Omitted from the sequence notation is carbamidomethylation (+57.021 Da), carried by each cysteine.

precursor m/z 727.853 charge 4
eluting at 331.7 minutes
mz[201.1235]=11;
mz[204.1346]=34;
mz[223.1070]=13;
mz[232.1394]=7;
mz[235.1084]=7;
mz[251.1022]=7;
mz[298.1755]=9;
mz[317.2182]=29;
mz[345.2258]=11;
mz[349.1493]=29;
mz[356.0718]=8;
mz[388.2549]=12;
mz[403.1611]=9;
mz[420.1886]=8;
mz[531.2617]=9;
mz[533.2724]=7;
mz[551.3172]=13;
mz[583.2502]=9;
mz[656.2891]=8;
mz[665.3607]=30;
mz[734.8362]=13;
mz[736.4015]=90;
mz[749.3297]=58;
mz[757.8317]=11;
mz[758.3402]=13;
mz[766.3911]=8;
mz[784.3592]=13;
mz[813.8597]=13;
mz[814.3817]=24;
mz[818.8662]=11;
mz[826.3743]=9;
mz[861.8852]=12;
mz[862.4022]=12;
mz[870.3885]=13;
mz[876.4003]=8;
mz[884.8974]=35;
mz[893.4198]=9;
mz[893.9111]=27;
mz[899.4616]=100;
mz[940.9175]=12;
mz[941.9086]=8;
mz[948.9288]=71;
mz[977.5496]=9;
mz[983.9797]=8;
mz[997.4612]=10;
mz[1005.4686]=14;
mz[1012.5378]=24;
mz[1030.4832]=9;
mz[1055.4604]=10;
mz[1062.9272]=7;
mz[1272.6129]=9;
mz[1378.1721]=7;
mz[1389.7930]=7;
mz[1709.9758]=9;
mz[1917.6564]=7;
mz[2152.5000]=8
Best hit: SAIGEGMTRPDHSEVSNQLYANYAIGK - strong
Modified residues: none
Monoisotopic mass: 2907.3821 Da
Share of listed intensity explained: 53%
Backbone bonds with an ion: 10 of 26
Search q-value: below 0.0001
Protein: Vacuolar proton pump subunit B (TRIADDRAFT_32492, B3SAY3)
Measured neutral mass: 2907.383 Da
Order taken from the database: S1-V15, S16-N17, G26-K27
Annotated peaks: y2 = 204.1346, int. YA = 235.1084, y3 = 317.2182, int. YAN = 349.1493, y4 = 388.2549, int. ANYA = 420.1886, y5 = 551.3172, y6 = 665.3607, y7 = 736.4015, b15^2+ = 784.3592, b16-H2O^2+ = 818.8662, b17^2+ = 884.8974, y8 = 899.4616, b18^2+ = 948.9288, b19^2+ = 1005.4686, y9 = 1012.5378

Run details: This sample is of Trichoplax sp. H2 origin. Experimental condition: material: whole animals. Protein digestion was performed with trypsin. MS instrument: Q Exactive | fragmentation: HCD.